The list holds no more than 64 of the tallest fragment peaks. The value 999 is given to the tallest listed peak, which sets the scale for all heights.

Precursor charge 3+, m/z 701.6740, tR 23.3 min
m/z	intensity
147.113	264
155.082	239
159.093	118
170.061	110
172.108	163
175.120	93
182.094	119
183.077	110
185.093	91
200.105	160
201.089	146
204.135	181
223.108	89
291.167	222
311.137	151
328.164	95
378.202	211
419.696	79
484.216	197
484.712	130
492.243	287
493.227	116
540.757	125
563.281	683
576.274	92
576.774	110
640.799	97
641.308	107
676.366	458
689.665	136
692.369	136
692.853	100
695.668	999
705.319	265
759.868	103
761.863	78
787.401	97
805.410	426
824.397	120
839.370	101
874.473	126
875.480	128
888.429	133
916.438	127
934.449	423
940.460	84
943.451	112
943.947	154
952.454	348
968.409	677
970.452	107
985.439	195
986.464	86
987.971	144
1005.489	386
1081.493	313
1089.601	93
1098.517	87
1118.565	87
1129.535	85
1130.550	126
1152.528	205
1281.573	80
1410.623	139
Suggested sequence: QAQQERDELAEEIANSSGK
Est. probability: 0.99
Modifications: none | Chemical formula: C84H139N27O36 | Calculated monoisotopic mass: 2101.9876 Da | Share of listed intensity explained: 84% | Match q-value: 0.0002 | Source protein: Myosin-9 (MYH9, F6X485) | Precursor neutral mass: 2102.000 Da
Peak labels:
147.113: y(1)+
172.108: a(2)+
182.094: b(2)-H2O+
183.077: b(2)-NH3+
200.105: b(2)+
201.089: internal AE
204.135: y(2)+
291.167: y(3)+
311.137: b(3)-NH3+
328.164: b(3)+
378.202: y(4)+
419.696: b(7)-H2O++
484.216: b(8)-H2O++
484.712: b(8)-NH3++
492.243: y(5)+
493.227: b(8)++
540.757: b(9)-H2O++
563.281: y(6)+
576.274: b(10)-H2O++
576.774: b(10)-NH3++
640.799: b(11)-H2O++
676.366: y(7)+
695.668: precursor-H2O+++
705.319: b(12)-H2O++
759.868: y(14)++
761.863: b(13)-H2O++
787.401: y(8)-H2O+
805.410: y(8)+
824.397: y(15)++
839.370: b(7)-NH3+
888.429: y(16)++
916.438: y(9)-H2O+
934.449: y(9)+
943.451: y(17)-H2O++
943.947: y(17)-NH3++
952.454: y(17)++
968.409: b(8)-NH3+
970.452: b(18)-NH3++
985.439: b(8)+
987.971: y(18)++
1005.489: y(10)+
1081.493: b(9)-NH3+
1098.517: b(9)+
1118.565: y(11)+
1152.528: b(10)-NH3+
1281.573: b(11)-NH3+
1410.623: b(12)-NH3+

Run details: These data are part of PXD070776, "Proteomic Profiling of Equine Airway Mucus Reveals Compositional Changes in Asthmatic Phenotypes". Sample from Equus caballus. Recorded for this sample: material: airway mucus from bronchoalveolar lavage fluid; extract: Alcian Blue precipitated mucus pellet, FASP tryptic digest. Peptides were produced with trypsin as the protease. Run on Q Exactive HF, fragmented with HCD.